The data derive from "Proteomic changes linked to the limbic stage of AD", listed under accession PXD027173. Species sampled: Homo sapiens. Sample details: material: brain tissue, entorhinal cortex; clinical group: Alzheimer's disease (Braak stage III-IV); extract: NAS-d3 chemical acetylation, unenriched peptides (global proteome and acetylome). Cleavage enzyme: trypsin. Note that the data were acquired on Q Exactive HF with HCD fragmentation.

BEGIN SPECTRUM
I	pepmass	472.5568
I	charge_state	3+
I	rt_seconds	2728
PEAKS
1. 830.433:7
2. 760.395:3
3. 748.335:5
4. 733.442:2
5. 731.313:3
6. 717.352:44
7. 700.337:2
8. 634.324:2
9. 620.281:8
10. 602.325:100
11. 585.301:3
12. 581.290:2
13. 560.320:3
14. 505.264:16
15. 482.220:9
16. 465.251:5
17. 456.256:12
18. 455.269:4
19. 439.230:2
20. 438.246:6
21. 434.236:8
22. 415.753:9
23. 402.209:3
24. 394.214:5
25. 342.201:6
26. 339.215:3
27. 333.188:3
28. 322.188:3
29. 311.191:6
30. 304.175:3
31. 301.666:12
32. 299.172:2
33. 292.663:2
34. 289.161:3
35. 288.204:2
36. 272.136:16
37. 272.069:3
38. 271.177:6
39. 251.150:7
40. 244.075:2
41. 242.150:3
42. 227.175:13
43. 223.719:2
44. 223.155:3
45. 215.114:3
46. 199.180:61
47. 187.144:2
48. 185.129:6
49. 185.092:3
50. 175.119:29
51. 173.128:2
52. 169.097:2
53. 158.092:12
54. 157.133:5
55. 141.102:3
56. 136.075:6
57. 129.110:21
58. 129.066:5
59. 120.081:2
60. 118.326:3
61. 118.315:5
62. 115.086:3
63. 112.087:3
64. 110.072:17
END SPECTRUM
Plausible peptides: {"HLAC[+57.0215]VSQDGC[+57.0215]LR": 0.99}
Modifications: carbamidomethylation on C4 and carbamidomethylation on C10
Chemical formula: C56H94N20O19S2
Calculated monoisotopic mass: 1414.6446 Da
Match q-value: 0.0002
Species: Homo sapiens
Precursor neutral mass: 1414.649 Da
Order not shown by the fragments: H1-L2, G9-C10
Fragment assignments: imm(H) = 110.072, imm(R-NH3) = 112.087, y1-NH3 = 158.092, y1 = 175.119, a2 = 223.155, b2 = 251.150, y2-NH3 = 271.177, y2 = 288.204, b3-H2O = 304.175, b3 = 322.188, b4 = 482.220, y4 = 505.264, b5 = 581.290, y5 = 620.281, y6-NH3 = 731.313, y6 = 748.335